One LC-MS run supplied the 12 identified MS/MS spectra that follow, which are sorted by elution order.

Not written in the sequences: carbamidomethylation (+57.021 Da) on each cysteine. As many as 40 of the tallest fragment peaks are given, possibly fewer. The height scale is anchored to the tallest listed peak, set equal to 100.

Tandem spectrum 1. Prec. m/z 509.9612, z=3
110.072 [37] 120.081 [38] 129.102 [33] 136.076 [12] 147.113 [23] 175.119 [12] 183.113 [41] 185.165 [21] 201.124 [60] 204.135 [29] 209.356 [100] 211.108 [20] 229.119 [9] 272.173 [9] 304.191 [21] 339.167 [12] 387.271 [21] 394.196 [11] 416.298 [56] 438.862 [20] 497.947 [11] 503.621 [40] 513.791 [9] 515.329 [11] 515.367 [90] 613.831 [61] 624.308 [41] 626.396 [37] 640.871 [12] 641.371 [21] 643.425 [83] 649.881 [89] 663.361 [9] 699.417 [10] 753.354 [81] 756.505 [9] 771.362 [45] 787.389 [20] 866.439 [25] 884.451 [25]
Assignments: 129.102 is y1-18 | 147.113 is y1 | 201.124 is a2 | 211.108 is b2-18 | 229.119 is b2 | 339.167 is b3-18 | 416.298 is y3 | 503.621 is precursor-18^3 | 515.367 is y4 | 624.308 is b5-18 | 626.396 is y5-17 | 640.871 is y10-18^2 | 641.371 is y10-17^2 | 643.425 is y5 | 649.881 is y10^2 | 699.417 is y11^2 | 753.354 is b6-18 | 756.505 is y6 | 771.362 is b6 | 866.439 is b7-18 | 884.451 is b7
Candidate: EVQREELQVLRK as its M+1 isotope (prob. 0.99)
Mods: none | Cleavages seen: 7 of 11 | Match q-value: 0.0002 | From protein: Membrane protein involved in colicin uptake (H16_A1430, Q0KBQ6) | Residues: 110-121 | Taxon: Cupriavidus necator

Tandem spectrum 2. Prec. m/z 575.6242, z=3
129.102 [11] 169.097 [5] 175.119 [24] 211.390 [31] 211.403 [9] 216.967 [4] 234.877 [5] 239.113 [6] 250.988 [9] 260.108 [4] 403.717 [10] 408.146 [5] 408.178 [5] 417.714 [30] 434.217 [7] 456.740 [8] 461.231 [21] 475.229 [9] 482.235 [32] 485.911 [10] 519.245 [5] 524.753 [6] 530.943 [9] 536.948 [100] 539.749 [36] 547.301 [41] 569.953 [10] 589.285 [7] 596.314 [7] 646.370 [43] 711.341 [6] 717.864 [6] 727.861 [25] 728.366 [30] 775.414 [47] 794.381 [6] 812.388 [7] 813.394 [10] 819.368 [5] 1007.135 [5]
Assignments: 175.119 is y1 | 434.217 is y3 | 456.740 is y7^2 | 475.229 is b8^2 | 536.948 is y13^3 | 539.749 is b9^2 | 547.301 is y4 | 589.285 is b10^2 | 596.314 is internal PNRVE | 646.370 is y5 | 711.341 is b6 | 775.414 is y6 | 794.381 is b7-18 | 812.388 is b7 | 813.394 is b7 13C
Candidate: DPNRVETHEVLMQR as its M+1 isotope (prob. 0.99)
Mods: none | Cleavages seen: 8 of 13 | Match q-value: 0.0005 | From protein: Ferredoxin (H16_A0368, Q0KEQ2) | Residues: 62-75 | Taxon: Cupriavidus necator

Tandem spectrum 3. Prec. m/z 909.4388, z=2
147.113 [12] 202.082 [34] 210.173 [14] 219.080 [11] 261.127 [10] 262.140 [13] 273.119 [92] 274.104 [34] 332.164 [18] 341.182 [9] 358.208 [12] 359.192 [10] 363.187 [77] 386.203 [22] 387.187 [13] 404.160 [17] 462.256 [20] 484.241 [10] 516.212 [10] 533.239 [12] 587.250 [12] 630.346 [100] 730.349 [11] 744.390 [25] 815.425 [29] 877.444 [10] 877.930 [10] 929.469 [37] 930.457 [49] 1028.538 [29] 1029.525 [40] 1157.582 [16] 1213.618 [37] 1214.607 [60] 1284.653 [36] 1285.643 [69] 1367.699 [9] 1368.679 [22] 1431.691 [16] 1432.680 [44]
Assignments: 147.113 is y1 | 202.082 is b2 | 219.080 is internal M[Oxidation]A | 261.127 is internal IM[Oxidation] | 262.140 is y2 | 273.119 is b3 | 332.164 is internal AIM[Oxidation] | 358.208 is a4 | 363.187 is y3 | 386.203 is b4 | 387.187 is internal AVTD | 404.160 is internal M[Oxidation]AGQ | 462.256 is y4 | 484.241 is internal PAVTD | 516.212 is b5-17 | 533.239 is b5 | 587.250 is b6-17 | 630.346 is y6 | 744.390 is y7 | 815.425 is y8 | 877.444 is precursor-64^2 | 930.457 is y9 | 1029.525 is y10 | 1157.582 is y11 | 1214.607 is y12 | 1285.643 is y13 | 1368.679 is y14-64 | 1432.680 is y14
Candidate: SNAIM[Oxidation]AGQVN[Deamidated]ANPAVTDK (prob. 0.85); else SNAIM[Oxidation]AGQ[Deamidated]VNANPAVTDK (prob. 0.10)
Localization is not certain.
Mods: oxidation on M5 and deamidation on N10 | Cleavages seen: 15 of 17 | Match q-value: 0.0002 | From protein: C-type cytochrome (H16_A1121, Q0KCK9) | Residues: 85-102 | Taxon: Cupriavidus necator

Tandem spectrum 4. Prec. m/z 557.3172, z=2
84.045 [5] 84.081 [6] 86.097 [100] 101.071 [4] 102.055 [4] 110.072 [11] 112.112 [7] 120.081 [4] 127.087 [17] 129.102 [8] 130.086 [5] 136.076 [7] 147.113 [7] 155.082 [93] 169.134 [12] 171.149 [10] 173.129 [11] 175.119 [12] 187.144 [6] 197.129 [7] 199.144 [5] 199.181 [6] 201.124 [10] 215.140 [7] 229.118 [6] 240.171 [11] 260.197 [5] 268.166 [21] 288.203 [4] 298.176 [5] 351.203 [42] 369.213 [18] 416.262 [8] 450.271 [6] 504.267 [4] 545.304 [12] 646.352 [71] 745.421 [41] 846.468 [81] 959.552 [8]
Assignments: 84.045 is imm(E-18) | 86.097 is imm(L/I) | 101.071 is imm(Q) | 102.055 is imm(E) | 127.087 is a2 | 155.082 is b2 | 173.129 is internal TV-28 | 175.119 is y1 | 187.144 is internal IT-28 | 197.129 is internal IT-18 | 201.124 is internal TV | 215.140 is internal IT | 240.171 is a3 | 268.166 is b3 | 288.203 is y2 | 351.203 is b4-18 | 369.213 is b4 | 416.262 is y3 | 450.271 is b5-18 | 545.304 is y4 | 646.352 is y5 | 745.421 is y6 | 846.468 is y7 | 959.552 is y8
Candidate: [Delta:H(2)C(2)]-AGITVTEQLR (prob. 0.90)
Mods: an acetaldehyde adduct on the N-terminus | Cleavages seen: 8 of 9 | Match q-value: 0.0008 | From protein: GTP cyclohydrolase-2 (ribA, Q0K0W1) | Residues: 164-173 | Taxon: Cupriavidus necator

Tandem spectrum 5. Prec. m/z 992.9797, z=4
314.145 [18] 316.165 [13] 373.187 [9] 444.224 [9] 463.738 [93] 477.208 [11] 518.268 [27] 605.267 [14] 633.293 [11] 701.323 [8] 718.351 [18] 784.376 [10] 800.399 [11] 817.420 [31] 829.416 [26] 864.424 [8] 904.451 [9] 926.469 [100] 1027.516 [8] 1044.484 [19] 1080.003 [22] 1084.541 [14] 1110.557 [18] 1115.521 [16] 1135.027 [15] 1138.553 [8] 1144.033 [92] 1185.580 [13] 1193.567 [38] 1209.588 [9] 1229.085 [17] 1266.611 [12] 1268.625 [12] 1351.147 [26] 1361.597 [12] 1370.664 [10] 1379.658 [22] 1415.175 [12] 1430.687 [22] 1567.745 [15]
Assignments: 314.145 is b3 | 316.165 is internal PFA | 373.187 is internal AGPF | 463.738 is y9^2 | 477.208 is b4 | 518.268 is y5 | 605.267 is b6 | 633.293 is y6 | 701.323 is b7-17 | 718.351 is b7 | 784.376 is y16^2 | 800.399 is b8-17 | 817.420 is b8 | 829.416 is y8 | 904.451 is b9 | 926.469 is y9 | 1027.516 is y10 | 1044.484 is y20^2 | 1080.003 is y21^2 | 1084.541 is y11 | 1110.557 is a11 | 1115.521 is y22^2 | 1135.027 is y23-18^2 | 1138.553 is b11 | 1144.033 is y23^2 | 1185.580 is y12 | 1193.567 is y24^2 | 1209.588 is b12 | 1229.085 is y25^2 | 1266.611 is b13 | 1268.625 is y13-18 | 1351.147 is y27^2 | 1379.658 is y28^2 | 1415.175 is y29^2 | 1430.687 is y15 | 1567.745 is y16
Candidate: GQQYGALVSYAAGPFAVGAAYDEIHGSTTGTPPVDASGQR as its M+2 isotope (prob. 0.99)
Mods: none | Cleavages seen: 24 of 39 | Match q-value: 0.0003 | From protein: Porin (H16_A3402, Q0K6A1) | Residues: 207-246 | Taxon: Cupriavidus necator

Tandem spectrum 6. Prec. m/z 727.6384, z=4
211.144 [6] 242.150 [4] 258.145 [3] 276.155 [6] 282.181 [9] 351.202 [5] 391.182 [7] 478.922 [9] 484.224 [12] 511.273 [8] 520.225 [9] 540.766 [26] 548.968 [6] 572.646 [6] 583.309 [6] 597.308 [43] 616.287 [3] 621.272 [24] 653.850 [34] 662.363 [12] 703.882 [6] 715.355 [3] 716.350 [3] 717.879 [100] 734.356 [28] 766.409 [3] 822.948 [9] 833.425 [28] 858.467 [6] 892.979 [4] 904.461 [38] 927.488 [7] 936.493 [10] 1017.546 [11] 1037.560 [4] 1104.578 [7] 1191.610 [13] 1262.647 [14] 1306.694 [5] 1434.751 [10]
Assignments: 211.144 is internal PL | 242.150 is internal LQ | 258.145 is y2-18 | 276.155 is y2 | 282.181 is internal PLA | 391.182 is y3 | 478.922 is b12^3 | 484.224 is b8^2 | 511.273 is b13^3 | 520.225 is y4 | 540.766 is b9^2 | 548.968 is b14^3 | 572.646 is b15^3 | 597.308 is b10^2 | 616.287 is b5 | 621.272 is y5 | 653.850 is b11^2 | 715.355 is b6 | 716.350 is y6-18 | 717.879 is b12^2 | 734.356 is y6 | 766.409 is b13^2 | 822.948 is b14^2 | 833.425 is y7 | 858.467 is b15^2 | 892.979 is b16-18^2 | 904.461 is y8 | 936.493 is b17-18^2 | 1017.546 is y9 | 1037.560 is b19^2 | 1104.578 is y10 | 1191.610 is y11 | 1262.647 is y12 | 1306.694 is b11 | 1434.751 is b12
Candidate: RCGLEVHDLILQPLASSLAVLTEDEK as its M+1 isotope (prob. 0.99)
Mods: only the fixed ones | Cleavages seen: 19 of 25 | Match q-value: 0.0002 | From protein: Cell division protein FtsA (ftsA, Q0K6M8) | Residues: 176-201 | Taxon: Cupriavidus necator

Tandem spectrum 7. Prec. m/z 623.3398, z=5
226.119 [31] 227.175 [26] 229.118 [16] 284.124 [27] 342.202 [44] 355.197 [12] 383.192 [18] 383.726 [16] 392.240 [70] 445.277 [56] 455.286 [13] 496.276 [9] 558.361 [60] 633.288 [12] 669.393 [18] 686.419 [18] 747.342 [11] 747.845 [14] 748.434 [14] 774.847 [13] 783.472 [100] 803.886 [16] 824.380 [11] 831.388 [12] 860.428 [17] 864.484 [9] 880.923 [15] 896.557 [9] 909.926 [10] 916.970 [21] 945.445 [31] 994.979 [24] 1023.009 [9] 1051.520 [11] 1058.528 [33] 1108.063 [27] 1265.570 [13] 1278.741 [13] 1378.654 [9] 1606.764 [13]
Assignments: 226.119 is internal PQ | 227.175 is b2 | 229.118 is internal ID | 284.124 is internal PDA | 342.202 is b3 | 383.192 is internal PDAV | 383.726 is y8-17^2 | 392.240 is y8^2 | 445.277 is y5 | 455.286 is b4 | 496.276 is internal PDAVL | 558.361 is y6 | 669.393 is y7-17 | 686.419 is y7 | 783.472 is y8 | 860.428 is b14^2 | 896.557 is y9 | 916.970 is b15^2 | 1023.009 is b17^2 | 1058.528 is b18^2 | 1108.063 is b19^2 | 1278.741 is y13
Candidate: LIDILWDVQHEYGHIPDAVLPQLGAGLK as its M+2 isotope (prob. 0.90)
Mods: none | Cleavages seen: 12 of 27 | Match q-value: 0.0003 | From protein: NAD-reducing hydrogenase HoxS subunit alpha (hoxF, P22317) | Residues: 19-46 | Taxon: Cupriavidus necator

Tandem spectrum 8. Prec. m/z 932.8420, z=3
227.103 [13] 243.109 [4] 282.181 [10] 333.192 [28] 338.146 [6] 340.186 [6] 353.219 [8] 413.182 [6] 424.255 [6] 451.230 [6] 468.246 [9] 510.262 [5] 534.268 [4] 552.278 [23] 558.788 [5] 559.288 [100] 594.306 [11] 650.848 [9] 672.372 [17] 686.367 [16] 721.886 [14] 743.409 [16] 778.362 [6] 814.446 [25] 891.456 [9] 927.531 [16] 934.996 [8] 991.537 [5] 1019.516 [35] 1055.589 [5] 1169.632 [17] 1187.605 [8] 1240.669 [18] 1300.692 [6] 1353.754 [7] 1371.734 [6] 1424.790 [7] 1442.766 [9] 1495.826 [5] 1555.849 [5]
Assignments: 227.103 is internal PE | 243.109 is internal NQ | 282.181 is internal PAL | 333.192 is y2 | 338.146 is b3 | 340.186 is internal PEI | 353.219 is internal PALA | 413.182 is internal PEW | 424.255 is internal PALAA | 451.230 is b4 | 468.246 is internal PEIQ | 510.262 is b9^2 | 534.268 is b5-18 | 552.278 is b5 | 558.788 is b10^2 | 559.288 is y4 | 594.306 is b11^2 | 650.848 is b12^2 | 672.372 is y5 | 686.367 is b13^2 | 721.886 is b14^2 | 743.409 is y6 | 814.446 is y7 | 891.456 is b8 | 927.531 is y8 | 934.996 is b18^2 | 991.537 is b19^2 | 1019.516 is b9 | 1055.589 is y9 | 1169.632 is y10 | 1187.605 is b11 | 1240.669 is y11 | 1300.692 is b12 | 1353.754 is y12 | 1371.734 is b13 | 1424.790 is y13 | 1442.766 is b14 | 1495.826 is y14 | 1555.849 is b15
Candidate: AEHLTPEIQPALAALANQLAALPEWK as its M+1 isotope (prob. 0.99)
Mods: none | Cleavages seen: 19 of 25 | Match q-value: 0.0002 | From protein: Glutamate--tRNA ligase (gltX, Q0K926) | Residues: 382-407 | Taxon: Cupriavidus necator

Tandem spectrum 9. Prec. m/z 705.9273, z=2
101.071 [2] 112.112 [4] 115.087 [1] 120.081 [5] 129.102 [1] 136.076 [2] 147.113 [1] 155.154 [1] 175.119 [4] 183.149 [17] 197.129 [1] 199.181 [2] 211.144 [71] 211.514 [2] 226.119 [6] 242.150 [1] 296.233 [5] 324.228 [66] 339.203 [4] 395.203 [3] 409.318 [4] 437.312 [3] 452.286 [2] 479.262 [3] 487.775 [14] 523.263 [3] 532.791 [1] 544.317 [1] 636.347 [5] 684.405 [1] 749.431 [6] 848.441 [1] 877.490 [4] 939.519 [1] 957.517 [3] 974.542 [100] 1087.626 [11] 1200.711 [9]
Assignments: 101.071 is imm(Q) | 112.112 is a1 | 136.076 is imm(Y) | 175.119 is y1 | 183.149 is a2 | 211.144 is b2 | 226.119 is internal PQ | 242.150 is internal QL | 296.233 is a3 | 324.228 is b3 | 339.203 is internal LPQ | 395.203 is y3 | 409.318 is a4 | 437.312 is b4 | 452.286 is internal LLPQ | 479.262 is y8-17^2 | 487.775 is y8^2 | 523.263 is y4 | 544.317 is y9^2 | 636.347 is y5 | 749.431 is y6 | 877.490 is y7 | 957.517 is y8-17 | 974.542 is y8 | 1087.626 is y9 | 1200.711 is y10
Candidate: [Delta:H(2)C(2)]-LALLPQLLQGYR (prob. 0.85)
Mods: an acetaldehyde adduct on the N-terminus | Cleavages seen: 9 of 11 | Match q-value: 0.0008 | From protein: 5-methyltetrahydropteroyltriglutamate--homocysteine methyltransferase (metE, Q0K0V6) | Residues: 176-187 | Taxon: Cupriavidus necator

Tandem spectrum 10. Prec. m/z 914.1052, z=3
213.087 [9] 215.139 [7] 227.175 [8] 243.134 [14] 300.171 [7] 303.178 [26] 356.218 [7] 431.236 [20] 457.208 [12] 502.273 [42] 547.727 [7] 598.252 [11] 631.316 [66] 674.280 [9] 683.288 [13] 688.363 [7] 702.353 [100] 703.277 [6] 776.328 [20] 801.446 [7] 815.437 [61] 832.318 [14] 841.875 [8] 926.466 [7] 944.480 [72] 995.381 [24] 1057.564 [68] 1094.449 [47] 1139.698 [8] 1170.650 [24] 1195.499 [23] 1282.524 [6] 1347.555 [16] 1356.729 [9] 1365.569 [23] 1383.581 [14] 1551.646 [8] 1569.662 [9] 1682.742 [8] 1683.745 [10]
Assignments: 213.087 is b2 | 215.139 is internal LE-28 | 227.175 is internal LL | 243.134 is internal LE | 300.171 is internal WL | 303.178 is y3 | 356.218 is internal LLE | 431.236 is y4 | 457.208 is b4 | 502.273 is y5 | 631.316 is y6 | 702.353 is y7 | 703.277 is b6 | 815.437 is y8 | 832.318 is b7 | 926.466 is y9-18 | 944.480 is y9 | 995.381 is b8 | 1057.564 is y10 | 1094.449 is b9 | 1170.650 is y11 | 1195.499 is b10 | 1282.524 is b11 | 1356.729 is y12 | 1365.569 is b12-18 | 1383.581 is b12 | 1551.646 is b13-18 | 1569.662 is b13 | 1682.742 is b14 | 1683.745 is b14 13C
Candidate: DPPFDMEYVTSTWLLELAEAQGAR as its M+1 isotope (prob. 0.95); else PDPFDMEYVTSTWLLELAEAQGAR as its M+1 isotope (prob. 0.05)
Two adjacent residues could be the other way round.
Mods: none | Cleavages seen: 18 of 23 | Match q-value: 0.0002 | From protein: Glutathione synthetase (gshB, Q0KEU7) | Residues: 87-110 | Taxon: Cupriavidus necator

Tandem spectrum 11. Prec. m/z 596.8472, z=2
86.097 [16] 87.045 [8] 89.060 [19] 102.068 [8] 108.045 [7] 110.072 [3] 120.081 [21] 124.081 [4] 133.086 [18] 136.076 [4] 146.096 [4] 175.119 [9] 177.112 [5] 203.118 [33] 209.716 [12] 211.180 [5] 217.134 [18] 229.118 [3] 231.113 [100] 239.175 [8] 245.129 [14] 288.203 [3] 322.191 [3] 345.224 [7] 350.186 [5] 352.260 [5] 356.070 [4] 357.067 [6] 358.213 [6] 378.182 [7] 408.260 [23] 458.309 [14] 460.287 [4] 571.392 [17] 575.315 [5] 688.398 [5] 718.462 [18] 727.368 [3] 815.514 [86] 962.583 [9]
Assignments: 86.097 is imm(L/I) | 120.081 is imm(F) | 146.096 is a1 | 175.119 is y1 | 203.118 is a2 | 217.134 is internal FP-28 | 231.113 is b2 | 245.129 is internal FP | 345.224 is y3 | 350.186 is a3 | 358.213 is internal PFI | 378.182 is b3 | 408.260 is y7^2 | 458.309 is y4 | 571.392 is y5 | 718.462 is y6 | 815.514 is y7 | 962.583 is y8
Candidate: [Delta:H(2)C(2)]-FGFPFILAVR (prob. 0.85)
Mods: an acetaldehyde adduct on the N-terminus | Cleavages seen: 7 of 9 | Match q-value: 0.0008

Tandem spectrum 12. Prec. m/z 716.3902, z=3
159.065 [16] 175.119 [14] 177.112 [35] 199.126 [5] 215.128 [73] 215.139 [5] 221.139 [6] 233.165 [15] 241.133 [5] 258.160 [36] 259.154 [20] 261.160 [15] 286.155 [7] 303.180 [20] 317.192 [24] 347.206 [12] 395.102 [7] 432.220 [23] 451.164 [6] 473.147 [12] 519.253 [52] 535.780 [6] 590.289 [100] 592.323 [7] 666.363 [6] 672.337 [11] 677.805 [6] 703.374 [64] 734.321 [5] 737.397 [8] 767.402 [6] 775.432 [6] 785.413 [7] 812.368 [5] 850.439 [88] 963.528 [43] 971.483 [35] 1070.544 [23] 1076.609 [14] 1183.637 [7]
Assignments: 175.119 is y1 | 233.165 is internal LF-28 | 258.160 is a2 | 261.160 is internal LF | 286.155 is b2 | 317.192 is y3 | 432.220 is y4 | 519.253 is y5 | 590.289 is y6 | 672.337 is b6 | 703.374 is y7 | 767.402 is b7-18 | 785.413 is b7 | 850.439 is y8 | 963.528 is y9 | 971.483 is b9 | 1070.544 is b10 | 1076.609 is y10 | 1183.637 is b11
Candidate: WVSLDALADVILFLASDAAR as its M+1 isotope (prob. 0.99)
Mods: none | Cleavages seen: 13 of 19 | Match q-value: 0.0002 | From protein: 3-Oxoacyl-[acyl-carrier protein] reductase (H16_B2496, Q0JY96) | Residues: 198-217 | Taxon: Cupriavidus necator

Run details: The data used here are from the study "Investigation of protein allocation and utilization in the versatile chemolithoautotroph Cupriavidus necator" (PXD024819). Biological source: Cupriavidus necator H16. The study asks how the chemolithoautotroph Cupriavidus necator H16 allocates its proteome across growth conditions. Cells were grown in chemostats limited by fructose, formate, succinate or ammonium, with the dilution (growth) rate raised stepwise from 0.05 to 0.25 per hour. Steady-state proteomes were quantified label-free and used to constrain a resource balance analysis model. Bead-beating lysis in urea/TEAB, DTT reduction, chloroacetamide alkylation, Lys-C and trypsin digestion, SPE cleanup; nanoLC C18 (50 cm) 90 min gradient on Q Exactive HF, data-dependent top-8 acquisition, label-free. Sample conditions: strain: H16 (DSM 428); genome: GCA_000009285.2; material: whole cells; setting: chemostat steady state; medium: minimal medium, ammonium limitation (fructose carbon source); dilution rate: 0.25 per hour. Proteins were subjected to digestion with trypsin. Fragmentation was carried out by HCD, with Q Exactive HF as the instrument.